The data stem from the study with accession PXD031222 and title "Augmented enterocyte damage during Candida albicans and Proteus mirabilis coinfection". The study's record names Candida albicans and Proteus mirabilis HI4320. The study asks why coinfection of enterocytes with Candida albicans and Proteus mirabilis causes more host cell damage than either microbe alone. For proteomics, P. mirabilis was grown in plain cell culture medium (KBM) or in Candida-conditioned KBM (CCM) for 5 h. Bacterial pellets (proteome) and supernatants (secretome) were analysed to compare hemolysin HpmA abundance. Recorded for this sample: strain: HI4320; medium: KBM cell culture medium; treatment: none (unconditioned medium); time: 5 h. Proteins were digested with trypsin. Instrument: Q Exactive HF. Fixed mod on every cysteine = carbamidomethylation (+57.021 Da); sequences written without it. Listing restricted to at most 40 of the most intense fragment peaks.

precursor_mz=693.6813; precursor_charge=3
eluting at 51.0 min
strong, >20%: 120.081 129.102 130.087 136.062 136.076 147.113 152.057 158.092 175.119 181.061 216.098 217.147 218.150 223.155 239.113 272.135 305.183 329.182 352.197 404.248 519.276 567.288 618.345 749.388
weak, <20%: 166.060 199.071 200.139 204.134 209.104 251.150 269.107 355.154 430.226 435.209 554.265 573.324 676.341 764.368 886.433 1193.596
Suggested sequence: SQLTHINAAGEAHMVDVSAK
Chance of being right: 0.99
Close rivals: n/a
Modified residues: none
Elemental formula: C87H143N27O30S
Theoretical neutral mass: 2078.0215 Da
Precursor mass error: +0.3 ppm
Intensity explained: 69%
Bonds covered: 12 of 19
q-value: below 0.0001
Species: Proteus mirabilis
Observed mass: 2078.022 Da
Residues the ladder does not order: S1-Q2, I6-A12
Annotation: 129.102: y1-H2O+, 130.087: y1-NH3+, 147.113: y1+, 199.071: b2-NH3+, 200.139: y2-H2O+, 209.104: int. AH, 216.098: b2+, 218.150: y2+, 223.155: int. HI-CO, 239.113: int. TH, 251.150: int. HI, 269.107: int. HM, 305.183: y3+, 329.182: b3+, 352.197: int. LTH, 404.248: y4+, 430.226: b4+, 435.209: y8-NH3++, 519.276: y5+, 567.288: b5+, 618.345: y6+, 749.388: y7+, 886.433: y8+, 1193.596: b12+